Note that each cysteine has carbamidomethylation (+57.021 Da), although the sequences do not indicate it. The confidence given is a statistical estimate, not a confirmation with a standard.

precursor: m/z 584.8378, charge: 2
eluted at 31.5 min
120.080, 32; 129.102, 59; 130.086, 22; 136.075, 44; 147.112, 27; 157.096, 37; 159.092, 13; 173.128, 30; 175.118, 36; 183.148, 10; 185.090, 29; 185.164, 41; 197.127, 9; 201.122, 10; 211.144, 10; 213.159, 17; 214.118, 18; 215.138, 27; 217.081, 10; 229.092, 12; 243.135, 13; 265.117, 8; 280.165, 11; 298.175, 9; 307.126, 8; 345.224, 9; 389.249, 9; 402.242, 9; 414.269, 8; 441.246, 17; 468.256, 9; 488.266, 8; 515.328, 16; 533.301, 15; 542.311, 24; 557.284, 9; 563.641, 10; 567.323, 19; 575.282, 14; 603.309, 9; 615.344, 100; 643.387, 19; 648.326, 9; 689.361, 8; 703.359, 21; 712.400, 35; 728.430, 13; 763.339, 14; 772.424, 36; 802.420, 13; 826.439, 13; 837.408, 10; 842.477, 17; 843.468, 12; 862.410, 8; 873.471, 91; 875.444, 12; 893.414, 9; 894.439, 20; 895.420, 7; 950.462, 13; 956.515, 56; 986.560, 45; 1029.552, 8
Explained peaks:
ion	m/z
y1	175.118
a2	185.164
b2	213.159
y3	389.249
b4	441.246
y5	615.344
y6	728.430
y7	842.477
y8	956.515
Hits: {"IVNNIPETIR": "near certain"}
PTMs: none
Formula: C51H89N15O16
Error: -0.1 ppm
Explained intensity: 23%
Bond coverage: 6 of 9
Measured neutral mass: 1167.661 Da

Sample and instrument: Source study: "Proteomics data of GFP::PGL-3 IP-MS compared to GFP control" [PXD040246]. Sample origin: Caenorhabditis elegans. Experimental condition: material: embryos; treatment: heat stress (26 °C); extract: GFP-Trap immunoprecipitation. Protease: trypsin. Spectra were recorded on Orbitrap Exploris 480 using HCD fragmentation.